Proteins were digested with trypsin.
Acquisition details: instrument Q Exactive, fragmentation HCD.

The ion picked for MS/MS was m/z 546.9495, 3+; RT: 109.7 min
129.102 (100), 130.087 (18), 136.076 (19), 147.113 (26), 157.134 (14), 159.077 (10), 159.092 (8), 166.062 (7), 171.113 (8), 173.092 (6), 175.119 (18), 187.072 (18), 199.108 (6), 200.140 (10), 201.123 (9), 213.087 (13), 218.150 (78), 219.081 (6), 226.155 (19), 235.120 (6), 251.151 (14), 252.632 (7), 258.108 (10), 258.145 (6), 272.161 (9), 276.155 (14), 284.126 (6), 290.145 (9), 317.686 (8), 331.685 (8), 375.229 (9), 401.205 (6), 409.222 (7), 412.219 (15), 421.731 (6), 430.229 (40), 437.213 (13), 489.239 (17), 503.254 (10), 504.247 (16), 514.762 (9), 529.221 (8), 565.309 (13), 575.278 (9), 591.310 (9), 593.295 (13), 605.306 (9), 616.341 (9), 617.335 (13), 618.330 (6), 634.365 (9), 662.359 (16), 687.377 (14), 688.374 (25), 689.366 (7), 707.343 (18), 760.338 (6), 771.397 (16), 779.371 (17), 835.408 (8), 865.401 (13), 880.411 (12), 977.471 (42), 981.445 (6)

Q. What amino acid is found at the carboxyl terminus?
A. K = lysine.

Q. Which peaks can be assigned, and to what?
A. y(1) at 147.113 | y(2) at 218.150 | y(4) at 430.229 | y(5) at 593.295 | y(6) at 779.371 | y(8) at 977.471 | y(8)++ at 489.239 | y(12)++ at 707.343 | y(13)++ at 771.397 | b(2) at 226.155 | b(4) at 412.219 | b(6) at 662.359 | b(6)++ at 331.685 | b(10)++ at 605.306 | y(1)-H2O at 129.102 | y(1)-NH3 at 130.087 | y(2)-H2O at 200.140 | y(2)-NH3 at 201.123 | y(5)-H2O at 575.278 | b(8)-H2O++ at 421.731 | a(6) at 634.365 | internal-AD-CO at 159.077 | internal-PT-CO at 171.113 | internal-AD at 187.072 | internal-PT at 199.108 | internal-PD at 213.087 | internal-HP at 235.120 | internal-IH at 251.151 | internal-PDA at 284.126 | internal-ADIH at 437.213 | Imm-Y at 136.076 | Imm-W at 159.092

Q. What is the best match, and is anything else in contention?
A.
1. PKADIHPTWYPDAK	0.99

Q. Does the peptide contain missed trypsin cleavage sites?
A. It contains 1, located after K2.

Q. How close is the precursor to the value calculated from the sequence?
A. Since the calculated m/z is 546.9473, the error works out to +3.9 ppm.